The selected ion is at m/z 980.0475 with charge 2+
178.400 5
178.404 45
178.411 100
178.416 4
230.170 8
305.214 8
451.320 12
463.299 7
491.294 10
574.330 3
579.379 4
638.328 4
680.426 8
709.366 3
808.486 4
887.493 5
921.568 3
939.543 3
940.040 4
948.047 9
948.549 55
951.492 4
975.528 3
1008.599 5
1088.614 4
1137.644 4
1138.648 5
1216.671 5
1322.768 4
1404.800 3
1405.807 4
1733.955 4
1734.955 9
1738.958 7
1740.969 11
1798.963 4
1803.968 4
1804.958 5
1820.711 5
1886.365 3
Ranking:
* (+304.21)-WM(+15.99)ALESLQTQK(+304.21), probability 99%
PTMs: a TMTpro tag on the N-terminus, oxidation on M2 and a TMTpro tag on K11
Formula: C75[13C]14H145N17[15N]4O25S
Theoretical neutral mass: 1958.0792 Da
Stretches of unproven order: none
Peak annotations: 451.320 = y1; 491.294 = b1; 948.047 = p-64(2+); 680.426 = y3; 305.214 = whole tag; 463.299 = a1; 1008.599 = y6; 887.493 = b5-64; 638.328 = b2; 1405.807 = y10-64 isotope; 808.486 = y4; 951.492 = b5; 579.379 = y2; 1137.644 = y7; 921.568 = y5; 1404.800 = y10-64; 709.366 = b3; 574.330 = b2-64

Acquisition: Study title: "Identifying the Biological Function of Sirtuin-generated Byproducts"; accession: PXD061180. The origin of the sample is Homo sapiens. Enzyme: trypsin. Instrument: Orbitrap Fusion Lumos (fragmentation by HCD).